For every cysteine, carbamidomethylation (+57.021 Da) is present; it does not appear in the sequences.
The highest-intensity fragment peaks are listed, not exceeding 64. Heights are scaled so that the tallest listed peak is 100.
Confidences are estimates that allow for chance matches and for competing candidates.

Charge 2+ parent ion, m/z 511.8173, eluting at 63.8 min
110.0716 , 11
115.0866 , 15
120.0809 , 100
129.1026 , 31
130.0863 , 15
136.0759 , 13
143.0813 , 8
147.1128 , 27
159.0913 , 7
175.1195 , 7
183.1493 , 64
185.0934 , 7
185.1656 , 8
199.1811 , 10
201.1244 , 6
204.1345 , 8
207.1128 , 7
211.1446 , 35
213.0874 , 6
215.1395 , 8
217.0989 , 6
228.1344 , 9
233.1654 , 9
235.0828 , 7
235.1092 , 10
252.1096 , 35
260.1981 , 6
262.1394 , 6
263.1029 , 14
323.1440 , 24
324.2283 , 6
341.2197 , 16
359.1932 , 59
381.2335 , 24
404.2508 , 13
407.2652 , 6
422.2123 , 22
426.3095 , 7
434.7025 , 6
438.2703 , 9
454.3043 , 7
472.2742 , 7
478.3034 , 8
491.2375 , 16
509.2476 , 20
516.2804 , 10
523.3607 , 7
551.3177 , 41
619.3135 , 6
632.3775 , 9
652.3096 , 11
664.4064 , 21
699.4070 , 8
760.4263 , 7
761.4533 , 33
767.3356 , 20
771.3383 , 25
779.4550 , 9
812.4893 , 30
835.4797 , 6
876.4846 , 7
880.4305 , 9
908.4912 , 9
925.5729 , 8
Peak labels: y1 = 147.1128, y2 = 262.1394, y3 = 359.1932, y4 = 472.2742, y6 = 699.4070, y7 = 812.4893, y8 = 925.5729, b2 = 211.1446, b3 = 324.2283, b4 = 438.2703, y1-H2O = 129.1026, y1-NH3 = 130.0863, a2 = 183.1493, int(IIN) = 341.2197, int(IINL) = 454.3043
Match: PIINLIPDK
Estimated confidence: confident, 99%
Mods: none
Molecular formula: C48H83N11O13
Monoisotopic mass: 1021.6172 Da
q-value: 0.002
Protein match: Arylsulfatase K (Arsk, Q9D2L1)
Protein's organism: Mus musculus
Residues the ladder does not order: none

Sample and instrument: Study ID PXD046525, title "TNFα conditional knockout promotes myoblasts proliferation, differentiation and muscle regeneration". organism=Mus musculus. Experimental condition: material: primary myoblasts; genotype: floxed control (Tnf flox); time: 2 days differentiation; extract: nuclear protein fraction. Protein digestion was performed with trypsin. MS instrument: Orbitrap Exploris 480 | fragmentation: HCD.